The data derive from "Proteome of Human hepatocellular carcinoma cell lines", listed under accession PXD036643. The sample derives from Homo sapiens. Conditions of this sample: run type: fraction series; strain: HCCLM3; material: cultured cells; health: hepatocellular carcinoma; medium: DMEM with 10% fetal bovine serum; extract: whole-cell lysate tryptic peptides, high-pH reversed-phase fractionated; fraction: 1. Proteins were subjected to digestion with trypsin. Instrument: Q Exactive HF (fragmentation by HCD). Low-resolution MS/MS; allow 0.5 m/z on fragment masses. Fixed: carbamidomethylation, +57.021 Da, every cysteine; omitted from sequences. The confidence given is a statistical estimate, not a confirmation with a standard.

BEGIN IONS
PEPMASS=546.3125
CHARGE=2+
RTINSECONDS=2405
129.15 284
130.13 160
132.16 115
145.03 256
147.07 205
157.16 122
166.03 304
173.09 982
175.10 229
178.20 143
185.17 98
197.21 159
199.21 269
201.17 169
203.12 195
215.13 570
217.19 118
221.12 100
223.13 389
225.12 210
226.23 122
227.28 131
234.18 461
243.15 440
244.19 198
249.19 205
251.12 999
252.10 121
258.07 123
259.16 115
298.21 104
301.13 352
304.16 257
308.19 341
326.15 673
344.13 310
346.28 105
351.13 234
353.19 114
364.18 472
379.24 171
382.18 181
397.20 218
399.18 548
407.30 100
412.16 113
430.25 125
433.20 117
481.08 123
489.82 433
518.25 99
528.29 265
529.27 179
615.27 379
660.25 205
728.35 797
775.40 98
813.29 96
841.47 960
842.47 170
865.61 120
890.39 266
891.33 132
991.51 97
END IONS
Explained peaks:
147.07	y1 +K
301.13	y3 +GP
430.25	y4 +E
615.27	y6 +GQ
308.19	y6++
728.35	y7 +L
841.47	y8 +L
489.82	y9++ +H
251.12	b2 +LH
364.18	b3 +L
129.15	y1-H2O
346.28	b3-H2O
223.13	a2
412.16	y4-H2O or y8-H2O++
842.47	y8 M+1
Best match: LHLLGQEGPK
Probability: 0.99
Mods: none
Monoisotopic mass: 1090.6135 Da
Matched intensity: 36%
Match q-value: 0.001
Organism: Homo sapiens
Specificity: one end was not made by the enzyme
Order not shown by the fragments: G5-Q6, G8-P9